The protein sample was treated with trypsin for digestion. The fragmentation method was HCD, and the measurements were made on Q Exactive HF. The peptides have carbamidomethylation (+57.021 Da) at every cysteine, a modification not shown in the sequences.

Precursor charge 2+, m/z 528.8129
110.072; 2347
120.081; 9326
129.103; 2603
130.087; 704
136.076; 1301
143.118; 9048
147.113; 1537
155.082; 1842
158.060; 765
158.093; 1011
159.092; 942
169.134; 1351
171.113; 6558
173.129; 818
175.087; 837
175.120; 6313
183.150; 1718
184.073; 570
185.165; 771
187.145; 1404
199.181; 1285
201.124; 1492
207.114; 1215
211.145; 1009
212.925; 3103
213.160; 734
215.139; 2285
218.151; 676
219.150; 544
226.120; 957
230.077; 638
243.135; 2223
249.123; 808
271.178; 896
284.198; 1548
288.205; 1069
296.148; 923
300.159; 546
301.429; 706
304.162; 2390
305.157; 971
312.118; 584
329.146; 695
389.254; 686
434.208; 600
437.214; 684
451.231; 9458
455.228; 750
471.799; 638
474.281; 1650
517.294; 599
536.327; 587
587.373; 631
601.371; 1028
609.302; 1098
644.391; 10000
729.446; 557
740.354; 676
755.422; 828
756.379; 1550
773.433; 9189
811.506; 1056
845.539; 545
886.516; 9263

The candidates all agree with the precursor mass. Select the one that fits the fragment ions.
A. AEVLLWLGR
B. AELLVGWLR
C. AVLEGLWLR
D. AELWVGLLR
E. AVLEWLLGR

Choose C, AVLEGLWLR.

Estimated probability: 99%
Labelled peaks: 175.120 (y1), 288.205 (y2), 474.281 (y3), 587.373 (y4), 644.391 (y5), 773.433 (y6), 886.516 (y7), 171.113 (b2), 284.198 (b3), 158.093 (y1-NH3), 271.178 (y2-NH3), 755.422 (y6-H2O), 143.118 (a2), 185.165 (int(VL-CO)), 213.160 (int(VL)), 215.139 (int(LE-CO)), 243.135 (int(LE)), 300.159 (int(LEG)), 159.092 (imm. W)